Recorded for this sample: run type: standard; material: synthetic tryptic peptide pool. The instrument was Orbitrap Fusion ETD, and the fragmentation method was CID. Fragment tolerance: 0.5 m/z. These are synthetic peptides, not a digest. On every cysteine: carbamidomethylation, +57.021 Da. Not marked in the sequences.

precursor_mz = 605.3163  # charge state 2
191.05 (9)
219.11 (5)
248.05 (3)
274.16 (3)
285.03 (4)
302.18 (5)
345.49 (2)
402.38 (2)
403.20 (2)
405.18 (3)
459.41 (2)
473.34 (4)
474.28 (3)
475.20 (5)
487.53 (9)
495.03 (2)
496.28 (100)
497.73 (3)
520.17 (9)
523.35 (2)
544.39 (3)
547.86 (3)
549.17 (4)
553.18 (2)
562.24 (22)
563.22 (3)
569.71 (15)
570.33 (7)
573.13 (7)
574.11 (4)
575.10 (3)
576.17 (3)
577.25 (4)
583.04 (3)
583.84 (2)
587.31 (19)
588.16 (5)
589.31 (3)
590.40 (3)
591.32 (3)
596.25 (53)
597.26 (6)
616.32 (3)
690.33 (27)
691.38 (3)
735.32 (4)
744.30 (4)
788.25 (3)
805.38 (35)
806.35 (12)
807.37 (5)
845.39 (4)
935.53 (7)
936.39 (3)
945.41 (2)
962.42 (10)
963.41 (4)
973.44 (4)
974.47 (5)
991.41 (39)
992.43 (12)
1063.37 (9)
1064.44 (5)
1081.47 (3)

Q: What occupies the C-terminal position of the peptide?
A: Lysine (K)

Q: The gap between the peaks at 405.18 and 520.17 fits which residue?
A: Subtraction gives 114.99, which matches the residue mass of aspartate (D) (115.03).

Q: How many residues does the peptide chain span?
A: 10 residues long.

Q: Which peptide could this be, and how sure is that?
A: AFWDKSNLTK
Estimated confidence: 99%

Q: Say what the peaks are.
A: 248.05 -> y2 +TK; 475.20 -> y4 +NL; 562.24 -> y5 +S; 690.33 -> y6 +K; 805.38 -> y7 +D; 403.20 -> y7(2+); 991.41 -> y8 +W; 496.28 -> y8(2+); 569.71 -> y9(2+) +F; 219.11 -> b2 +AF; 405.18 -> b3 +W; 520.17 -> b4 +D; 735.32 -> b6 +KS; 962.42 -> b8 +NL; 1063.37 -> b9 +T; 973.44 -> y8-18; 974.47 -> y8-17; 945.41 -> b8-17; 191.05 -> a2; 596.25 -> precursor-18(2+); 563.22 -> y5 13C; 691.38 -> y6 13C; 806.35 -> y7 13C; 963.41 -> b8 13C; 992.43 -> y8 13C; 1064.44 -> b9 13C